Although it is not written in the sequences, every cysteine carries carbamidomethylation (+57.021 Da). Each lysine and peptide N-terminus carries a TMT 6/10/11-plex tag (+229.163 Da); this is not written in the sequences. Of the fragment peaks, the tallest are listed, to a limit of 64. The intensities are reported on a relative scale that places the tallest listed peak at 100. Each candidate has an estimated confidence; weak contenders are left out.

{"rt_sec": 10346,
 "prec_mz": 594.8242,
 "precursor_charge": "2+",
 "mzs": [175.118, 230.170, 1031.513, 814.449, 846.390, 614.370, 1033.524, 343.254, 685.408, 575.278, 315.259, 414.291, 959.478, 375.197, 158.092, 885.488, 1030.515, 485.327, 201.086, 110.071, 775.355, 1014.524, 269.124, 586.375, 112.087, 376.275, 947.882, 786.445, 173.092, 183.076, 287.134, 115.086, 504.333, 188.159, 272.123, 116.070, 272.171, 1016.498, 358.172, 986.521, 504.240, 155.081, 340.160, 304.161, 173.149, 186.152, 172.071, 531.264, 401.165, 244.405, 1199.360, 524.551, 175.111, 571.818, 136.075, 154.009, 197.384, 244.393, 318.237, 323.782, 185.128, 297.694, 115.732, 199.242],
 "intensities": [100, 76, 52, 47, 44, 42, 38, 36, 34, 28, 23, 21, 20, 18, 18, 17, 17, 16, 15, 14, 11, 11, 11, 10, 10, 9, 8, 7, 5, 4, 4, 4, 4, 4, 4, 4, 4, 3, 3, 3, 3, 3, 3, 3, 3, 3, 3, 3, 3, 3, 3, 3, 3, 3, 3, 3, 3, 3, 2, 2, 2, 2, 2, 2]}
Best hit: LAAEAEAER - almost certain, 99%
Chemical formula: C47[13C]4H86N13[15N]O18; Calculated monoisotopic mass: 1187.6349 Da; Share of listed intensity explained: 70%; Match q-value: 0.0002
Assigned peaks:
y1 175.12
intact tag 230.17
b6 814.45
y8 846.39
b4 614.37
b1 343.25
b5 685.41
y5 575.28
a1 315.26
b2 414.29
y3 375.20
y1-NH3 158.09
b7 885.49
b3 485.33
internal AE 201.09
y7 775.36
b8 1014.52
a4 586.38
R-NH3 immonium 112.09
internal AE-CO 173.09
internal AE-H2O 183.08
y2-NH3 287.13
internal AAE 272.12
y3-NH3 358.17
y4 504.24
y2 304.16
internal AEAE 401.17

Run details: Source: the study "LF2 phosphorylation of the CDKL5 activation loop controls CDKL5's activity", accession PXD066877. Organism(s): Chlamydomonas reinhardtii. The sample: method: TMT 6-plex, Q Exactive Plus. Proteins were digested with trypsin. Fragmentation | HCD.